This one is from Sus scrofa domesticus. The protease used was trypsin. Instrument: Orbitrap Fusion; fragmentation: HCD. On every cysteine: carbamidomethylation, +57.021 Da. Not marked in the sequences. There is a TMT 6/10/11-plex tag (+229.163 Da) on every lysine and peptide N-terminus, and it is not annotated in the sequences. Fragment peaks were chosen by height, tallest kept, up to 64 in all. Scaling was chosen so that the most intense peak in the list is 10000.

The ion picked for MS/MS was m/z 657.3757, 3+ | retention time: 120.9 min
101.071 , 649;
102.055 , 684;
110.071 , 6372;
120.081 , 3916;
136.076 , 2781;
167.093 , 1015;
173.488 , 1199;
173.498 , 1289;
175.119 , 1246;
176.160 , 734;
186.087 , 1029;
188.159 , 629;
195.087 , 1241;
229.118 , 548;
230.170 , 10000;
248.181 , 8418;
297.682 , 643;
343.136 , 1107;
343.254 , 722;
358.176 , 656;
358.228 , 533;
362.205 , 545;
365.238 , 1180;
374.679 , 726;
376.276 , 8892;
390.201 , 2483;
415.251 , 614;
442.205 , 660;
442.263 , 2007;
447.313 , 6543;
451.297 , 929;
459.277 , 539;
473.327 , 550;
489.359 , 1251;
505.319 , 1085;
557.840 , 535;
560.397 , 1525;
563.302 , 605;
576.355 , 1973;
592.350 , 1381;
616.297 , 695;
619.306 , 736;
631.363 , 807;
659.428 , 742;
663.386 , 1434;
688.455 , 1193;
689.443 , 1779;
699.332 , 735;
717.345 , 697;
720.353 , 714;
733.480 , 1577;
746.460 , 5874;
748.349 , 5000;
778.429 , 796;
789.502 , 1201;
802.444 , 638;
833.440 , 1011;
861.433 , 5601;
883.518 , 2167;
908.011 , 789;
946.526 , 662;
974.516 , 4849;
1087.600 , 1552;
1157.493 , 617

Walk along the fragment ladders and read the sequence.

With a charge of 3+, the precursor at m/z 657.3757 amounts to 1969.105 Da as a neutral molecule.

The y series goes from the C-terminus, and its starting value is water plus a proton (19.018):
y1 376.276: +357.258 = K(+229.16)
y2 447.313: +71.037 = A
y3 576.355: +129.042 = E
y4 689.443: +113.088 = L/I
y5 746.460: +57.017 = G
y6 883.518: +137.058 = H
Step from the last y ion to MH+: 1086.59 = a gap (residues unknown)

With a proton (1.007) as the starting point, the b ladder from the N-terminus reads:
b? 358.228: +357.221 = a gap (could be Q, or A + G, after taking off the terminal +229.16, in either order)
b? 459.277: +101.049 = T
b? 619.306: +160.029 = C(+57.02)
b? 748.349: +129.043 = E
b? 861.433: +113.084 = L/I
b? 974.516: +113.083 = L/I
b? 1087.600: +113.084 = L/I

From these steps alone: {357.221}TCELLLHGLEAK. L stands for leucine or isoleucine, which have the same mass.

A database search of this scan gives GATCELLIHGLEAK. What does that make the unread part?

[TMT6plex]-GA weighs 357.222, for the gap of 357.221.
The whole peptide comes to 1969.107 Da, against 1969.105 measured.

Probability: 0.99
Peak labels:
mz,ion
102.055,imm. E
110.071,imm. H
167.093,int HG-CO
195.087,int HG
230.170,cleaved tag
358.228,b2
376.276,y1
442.263,y6²⁺
447.313,y2
459.277,b3
576.355,y3
619.306,b4
689.443,y4
720.353,a5
746.460,y5
748.349,b5
833.440,a6
861.433,b6
883.518,y6
946.526,a7
974.516,b7
1087.600,b8